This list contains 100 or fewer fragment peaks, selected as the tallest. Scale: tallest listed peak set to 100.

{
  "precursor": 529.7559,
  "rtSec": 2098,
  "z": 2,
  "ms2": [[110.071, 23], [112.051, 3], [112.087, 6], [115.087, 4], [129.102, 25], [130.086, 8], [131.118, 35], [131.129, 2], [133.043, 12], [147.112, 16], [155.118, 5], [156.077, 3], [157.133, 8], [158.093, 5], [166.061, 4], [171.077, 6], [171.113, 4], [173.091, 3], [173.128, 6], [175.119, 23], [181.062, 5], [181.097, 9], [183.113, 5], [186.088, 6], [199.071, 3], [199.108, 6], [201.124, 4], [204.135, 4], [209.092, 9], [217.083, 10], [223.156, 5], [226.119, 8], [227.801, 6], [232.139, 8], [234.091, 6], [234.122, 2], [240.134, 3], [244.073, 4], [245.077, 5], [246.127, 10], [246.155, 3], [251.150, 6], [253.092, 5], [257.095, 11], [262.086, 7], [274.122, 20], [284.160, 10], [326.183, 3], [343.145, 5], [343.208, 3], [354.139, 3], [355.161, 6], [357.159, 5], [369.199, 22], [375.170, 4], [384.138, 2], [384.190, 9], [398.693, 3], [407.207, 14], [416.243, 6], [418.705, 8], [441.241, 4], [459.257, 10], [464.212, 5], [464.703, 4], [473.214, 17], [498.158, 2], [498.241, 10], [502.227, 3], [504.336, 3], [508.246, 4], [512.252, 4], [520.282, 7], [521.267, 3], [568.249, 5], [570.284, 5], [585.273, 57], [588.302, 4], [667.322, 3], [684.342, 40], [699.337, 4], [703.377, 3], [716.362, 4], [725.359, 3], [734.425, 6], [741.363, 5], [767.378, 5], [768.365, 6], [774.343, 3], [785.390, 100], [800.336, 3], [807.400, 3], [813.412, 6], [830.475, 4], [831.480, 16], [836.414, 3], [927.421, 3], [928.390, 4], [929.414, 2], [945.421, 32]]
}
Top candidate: IC(cam)TVSEHGR - 99%
Mods: carbamidomethylation on C2 | Chemical formula: C42H71N15O15S | Precursor error: -0.2 ppm | Explained intensity: 55% | Backbone bonds with an ion: 8 of 8 | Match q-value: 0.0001 | Protein match: Obscurin-like protein 1 (Obsl1, D3YYU8) | Species: Mus musculus | Measured neutral mass: 1057.497 Da
Fragment matches:
* 175.119 = y1
* 232.139 = y2
* 369.199 = y3
* 498.241 = y4
* 585.273 = y5
* 684.342 = y6
* 785.390 = y7
* 945.421 = y8
* 473.214 = y8++
* 274.122 = b2
* 375.170 = b3
* 158.093 = y1-NH3
* 568.249 = y5-NH3
* 667.322 = y6-NH3
* 767.378 = y7-H2O
* 768.365 = y7-NH3
* 384.190 = y7-H2O++
* 928.390 = y8-NH3
* 464.212 = y8-H2O++
* 464.703 = y8-NH3++
* 357.159 = b3-H2O
* 246.127 = a2
* 173.128 = TV-CO internal
* 183.113 = TV-H2O internal
* 199.071 = SE-H2O internal
* 201.124 = TV internal
* 217.083 = SE internal
* 234.091 = C(cam)T-CO internal
* 244.073 = C(cam)T-H2O internal
* 262.086 = C(cam)T internal
* 354.139 = SEH internal
* 110.071 = imm H
* 112.087 = imm R-NH3
* 133.043 = imm C(cam)
Likely co-fragmented peptide: DEPQEPTNK/2 at m/z 529.24, with y1 147.112, b2 245.077, y4 459.257, y5 588.302, y6 716.362, y7 813.412

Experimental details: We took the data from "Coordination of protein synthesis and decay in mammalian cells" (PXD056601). Sample source (organism): Mus musculus. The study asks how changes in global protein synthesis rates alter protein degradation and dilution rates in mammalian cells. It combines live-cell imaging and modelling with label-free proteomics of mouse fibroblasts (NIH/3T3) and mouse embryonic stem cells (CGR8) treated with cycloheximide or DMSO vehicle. Enzymatic digestion was performed using trypsin. Recorded with HCD fragmentation (instrument: Orbitrap Exploris 480).